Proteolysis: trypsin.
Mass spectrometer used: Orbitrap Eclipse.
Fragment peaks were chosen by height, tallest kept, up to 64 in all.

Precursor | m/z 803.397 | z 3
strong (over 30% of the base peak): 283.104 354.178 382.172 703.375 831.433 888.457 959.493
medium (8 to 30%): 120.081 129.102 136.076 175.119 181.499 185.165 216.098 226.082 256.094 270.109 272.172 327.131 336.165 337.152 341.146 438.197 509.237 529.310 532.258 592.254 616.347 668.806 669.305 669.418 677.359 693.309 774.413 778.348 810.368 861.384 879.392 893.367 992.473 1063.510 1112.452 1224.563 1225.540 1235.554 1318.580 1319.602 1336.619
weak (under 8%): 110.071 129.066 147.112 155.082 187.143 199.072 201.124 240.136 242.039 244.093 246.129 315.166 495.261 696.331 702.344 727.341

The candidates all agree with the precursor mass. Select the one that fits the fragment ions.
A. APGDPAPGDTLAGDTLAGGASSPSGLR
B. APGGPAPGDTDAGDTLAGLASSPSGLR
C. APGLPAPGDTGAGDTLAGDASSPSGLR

Answer: A, APGDPAPGDTLAGDTLAGGASSPSGLR. b and y ions matched to peaks: 17 for A, 6 for B and 6 for C.

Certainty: confident
Peak identities: 175.119 = y1 +R, 529.310 = y5, 616.347 = y6 +S, 703.375 = y7 +S, 774.413 = y8 +A, 831.433 = y9 +G, 888.457 = y10 +G, 959.493 = y11 +A, 341.146 = b4, 438.197 = b5 +P, 509.237 = b6 +A, 778.348 = b9 +PGD, 879.392 = b10 +T, 992.473 = b11 +L, 1063.510 = b12 +A, 1235.554 = b14 +GD, 1336.619 = b15 +T, 861.384 = b10-H2O, 1318.580 = b15-H2O, 129.066 = AG internal, 155.082 = PG internal, 216.098 = GAS internal, 244.093 = AGD internal, 270.109 = PGD internal